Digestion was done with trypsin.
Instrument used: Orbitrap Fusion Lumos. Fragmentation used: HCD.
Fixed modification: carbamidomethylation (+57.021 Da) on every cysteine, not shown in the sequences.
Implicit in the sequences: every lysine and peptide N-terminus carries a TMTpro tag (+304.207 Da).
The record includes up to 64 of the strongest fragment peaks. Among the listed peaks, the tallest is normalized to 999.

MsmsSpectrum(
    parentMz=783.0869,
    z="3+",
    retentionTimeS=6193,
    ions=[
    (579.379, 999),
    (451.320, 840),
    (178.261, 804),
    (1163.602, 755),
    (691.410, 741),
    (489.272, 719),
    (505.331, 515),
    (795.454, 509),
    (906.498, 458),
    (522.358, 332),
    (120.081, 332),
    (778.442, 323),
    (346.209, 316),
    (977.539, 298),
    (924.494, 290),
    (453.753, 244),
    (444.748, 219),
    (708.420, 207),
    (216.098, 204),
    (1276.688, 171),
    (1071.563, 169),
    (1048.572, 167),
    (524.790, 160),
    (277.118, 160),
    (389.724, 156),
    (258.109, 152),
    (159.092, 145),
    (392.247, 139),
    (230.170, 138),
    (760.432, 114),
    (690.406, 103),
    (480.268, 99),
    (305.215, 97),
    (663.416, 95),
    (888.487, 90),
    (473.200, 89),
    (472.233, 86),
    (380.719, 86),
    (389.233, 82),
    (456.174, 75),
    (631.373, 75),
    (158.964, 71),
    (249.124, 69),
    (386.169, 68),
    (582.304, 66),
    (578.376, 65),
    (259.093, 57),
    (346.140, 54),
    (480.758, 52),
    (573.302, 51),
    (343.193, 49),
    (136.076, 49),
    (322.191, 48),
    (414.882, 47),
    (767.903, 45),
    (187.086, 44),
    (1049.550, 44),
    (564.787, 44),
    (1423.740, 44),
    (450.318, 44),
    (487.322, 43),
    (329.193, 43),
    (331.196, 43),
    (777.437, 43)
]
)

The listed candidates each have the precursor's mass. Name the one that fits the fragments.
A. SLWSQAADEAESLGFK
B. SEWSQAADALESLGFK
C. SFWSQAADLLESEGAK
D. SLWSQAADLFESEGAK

SLWSQAADLFESEGAK, listed as D.

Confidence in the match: high, 99%
Identified fragments: Imm-F = 120.081 | Imm-W = 159.092 | internal SQ = 216.098 | internal FE-CO = 249.124 | internal AAD = 258.109 | internal FE = 277.118 | whole tag = 305.215 | internal QAAD = 386.169 | b1+ = 392.247 | y1+ = 451.320 | b2-H2O+ = 487.322 | b2+ = 505.331 | y2+ = 522.358 | y3+ = 579.379 | a3+ = 663.416 | y4-H2O+ = 690.406 | b3+ = 691.410 | y4+ = 708.420 | b4-H2O+ = 760.432 | y5-H2O+ = 777.437 | b4+ = 778.442 | y5+ = 795.454 | b5-H2O+ = 888.487 | b5+ = 906.498 | y6+ = 924.494 | b6+ = 977.539 | b7+ = 1048.572 | y7+ = 1071.563 | b8+ = 1163.602 | b9+ = 1276.688